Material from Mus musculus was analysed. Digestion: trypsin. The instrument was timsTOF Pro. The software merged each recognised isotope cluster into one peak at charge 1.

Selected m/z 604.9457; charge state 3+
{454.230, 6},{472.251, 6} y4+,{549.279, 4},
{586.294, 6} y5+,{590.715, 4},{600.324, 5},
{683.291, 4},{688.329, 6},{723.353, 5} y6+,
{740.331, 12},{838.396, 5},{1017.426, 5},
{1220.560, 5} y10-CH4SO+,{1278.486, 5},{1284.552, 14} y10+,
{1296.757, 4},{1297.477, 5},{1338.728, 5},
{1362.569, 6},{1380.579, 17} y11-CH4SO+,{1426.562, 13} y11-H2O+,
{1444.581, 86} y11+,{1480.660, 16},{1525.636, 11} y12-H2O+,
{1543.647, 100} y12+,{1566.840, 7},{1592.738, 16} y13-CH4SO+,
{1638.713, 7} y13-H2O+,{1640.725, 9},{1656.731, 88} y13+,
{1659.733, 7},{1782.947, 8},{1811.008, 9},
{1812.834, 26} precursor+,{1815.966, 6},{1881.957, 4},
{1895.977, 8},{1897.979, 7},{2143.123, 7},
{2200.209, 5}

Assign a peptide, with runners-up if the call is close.
GVLVC[Carbamidomethyl]YM[Oxidation]HNHNHSTK
Probability: 99%
Runners-up: none

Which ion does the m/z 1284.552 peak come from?
The identity of the m/z 1284.552 peak is y10+: the last 10 residues (YMHNHNHSTK), charge 1+.

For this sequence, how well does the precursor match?
The computed m/z is 604.9471; the error is therefore -2.4 ppm.